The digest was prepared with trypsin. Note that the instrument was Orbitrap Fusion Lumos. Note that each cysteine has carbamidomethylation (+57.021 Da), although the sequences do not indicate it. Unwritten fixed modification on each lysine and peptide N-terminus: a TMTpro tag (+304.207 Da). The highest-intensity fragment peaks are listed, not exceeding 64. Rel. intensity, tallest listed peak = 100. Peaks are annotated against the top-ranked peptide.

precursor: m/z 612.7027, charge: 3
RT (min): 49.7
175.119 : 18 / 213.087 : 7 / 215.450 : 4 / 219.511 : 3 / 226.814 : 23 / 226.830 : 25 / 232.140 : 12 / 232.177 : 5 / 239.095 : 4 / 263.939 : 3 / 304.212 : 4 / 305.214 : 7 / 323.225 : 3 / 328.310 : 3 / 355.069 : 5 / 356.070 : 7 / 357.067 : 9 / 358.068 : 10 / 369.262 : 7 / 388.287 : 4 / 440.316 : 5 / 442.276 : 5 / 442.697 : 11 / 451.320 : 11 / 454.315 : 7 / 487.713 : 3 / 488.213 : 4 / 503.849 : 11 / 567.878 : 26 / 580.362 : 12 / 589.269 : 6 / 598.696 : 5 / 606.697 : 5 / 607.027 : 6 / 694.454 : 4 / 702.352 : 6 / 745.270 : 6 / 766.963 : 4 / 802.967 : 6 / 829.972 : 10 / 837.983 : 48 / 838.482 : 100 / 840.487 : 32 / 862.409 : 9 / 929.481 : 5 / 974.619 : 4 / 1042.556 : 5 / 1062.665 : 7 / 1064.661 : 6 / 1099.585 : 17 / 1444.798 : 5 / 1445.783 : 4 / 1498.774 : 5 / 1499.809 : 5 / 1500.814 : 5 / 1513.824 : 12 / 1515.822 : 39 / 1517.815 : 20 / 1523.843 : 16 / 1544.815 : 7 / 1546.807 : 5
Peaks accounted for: 175.119 y_1, 589.269 y_5, 702.352 y_6, 929.481 y_8, 1042.556 y_9, 1099.585 y_10, 369.262 b_1^2, 454.315 b_3^2, 503.849 b_4^2, 567.878 b_5^2, 606.697 precursor-18^3, 607.027 precursor-17^3, 305.214 cleaved tag
Best match: KGLVQINNGER, very high
Modified residues: only the fixed ones; Chemical formula: C67[13C]14H140N20[15N]4O23; Calculated mass: 1835.0874 Da; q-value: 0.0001; Observed mass: 1835.086 Da; Order taken from the database: N7-E10